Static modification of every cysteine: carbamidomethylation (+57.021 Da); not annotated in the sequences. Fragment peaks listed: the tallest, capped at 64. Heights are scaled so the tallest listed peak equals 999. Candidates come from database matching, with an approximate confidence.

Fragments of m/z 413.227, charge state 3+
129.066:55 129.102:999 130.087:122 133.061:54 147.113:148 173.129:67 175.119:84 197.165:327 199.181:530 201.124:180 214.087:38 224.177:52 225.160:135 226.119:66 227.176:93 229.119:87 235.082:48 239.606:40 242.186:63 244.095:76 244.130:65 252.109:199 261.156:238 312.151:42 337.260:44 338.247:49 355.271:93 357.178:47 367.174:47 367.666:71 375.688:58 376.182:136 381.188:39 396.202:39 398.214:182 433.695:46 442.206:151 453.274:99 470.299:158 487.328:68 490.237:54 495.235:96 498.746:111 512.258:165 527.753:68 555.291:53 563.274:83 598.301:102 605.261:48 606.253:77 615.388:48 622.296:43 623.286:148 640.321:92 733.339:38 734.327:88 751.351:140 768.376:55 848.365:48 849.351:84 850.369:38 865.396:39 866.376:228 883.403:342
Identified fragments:
129.102 → y1-H2O
130.087 → y1-NH3
147.113 → y1
199.181 → internal LI-CO
201.124 → internal ID-CO
224.177 → b2-H2O
225.160 → b2-NH3
227.176 → internal LI
229.119 → internal ID
242.186 → b2
244.095 → internal DQ
244.130 → y2-NH3
252.109 → internal NH
261.156 → y2
312.151 → y5-NH3 2+
337.260 → b3-H2O
338.247 → b3-NH3
355.271 → b3
357.178 → internal IDQ
376.182 → y6-NH3 2+
381.188 → y3-NH3
398.214 → y3
433.695 → y7-NH3 2+
442.206 → y7 2+
453.274 → b4-NH3
470.299 → b4
490.237 → y8-NH3 2+
495.235 → y4-NH3
498.746 → y8 2+
512.258 → y4
555.291 → y9 2+
623.286 → y5-NH3
640.321 → y5
751.351 → y6-NH3
768.376 → y6
865.396 → y7-H2O
866.376 → y7-NH3
883.403 → y7
Peptide candidates:
* KLIDQQNHNK - 99%
Modified residues: none
Share of listed intensity explained: 75%
Bond coverage: 9 of 9
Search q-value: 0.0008
Observed mass: 1236.659 Da
Termini: one end was not made by the enzyme
Order not shown by the fragments: none

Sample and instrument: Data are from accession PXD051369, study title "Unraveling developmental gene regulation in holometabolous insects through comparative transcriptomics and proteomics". The origin of the sample is Bombyx mori. Digest: trypsin. Run on Orbitrap Exploris 480, fragmented with HCD.